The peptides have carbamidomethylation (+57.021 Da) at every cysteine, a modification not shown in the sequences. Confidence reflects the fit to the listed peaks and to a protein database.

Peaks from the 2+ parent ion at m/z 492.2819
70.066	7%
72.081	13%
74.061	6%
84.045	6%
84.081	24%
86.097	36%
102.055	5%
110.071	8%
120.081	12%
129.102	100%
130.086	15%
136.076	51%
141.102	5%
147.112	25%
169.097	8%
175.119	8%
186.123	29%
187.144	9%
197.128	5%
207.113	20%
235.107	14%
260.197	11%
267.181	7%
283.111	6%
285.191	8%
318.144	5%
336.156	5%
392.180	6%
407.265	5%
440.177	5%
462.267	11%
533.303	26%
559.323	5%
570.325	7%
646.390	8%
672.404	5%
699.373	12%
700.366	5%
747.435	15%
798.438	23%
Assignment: GKVEYFLK (very high)
PTMs: none
Elemental formula: C48H74N10O12
Monoisotopic mass: 982.5488 Da
Share of listed intensity explained: 69%
Observed mass: 982.549 Da
Residues whose order the peaks leave open: G1-K2
Marked peaks: y1 +K at 147.112, y2 +L at 260.197, y3 +F at 407.265, y4 +Y at 570.325, y5 +E at 699.373, y6 +V at 798.438, b2 +GK at 186.123, b3 +V at 285.191, y1-H2O at 129.102, y1-NH3 at 130.086, b2-NH3 at 169.097, b3-H2O at 267.181, int. VEY at 392.180, imm. V at 72.081, imm. E-H2O at 84.045, imm. K-NH3 at 84.081, imm. L/I at 86.097, imm. E at 102.055, imm. F at 120.081, imm. Y at 136.076

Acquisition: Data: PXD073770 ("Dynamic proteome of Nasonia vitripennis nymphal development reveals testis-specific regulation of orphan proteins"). The sample material stems from Nasonia vitripennis. Proteolysis was carried out with trypsin. Tandem mass spectra were obtained on Q Exactive HF.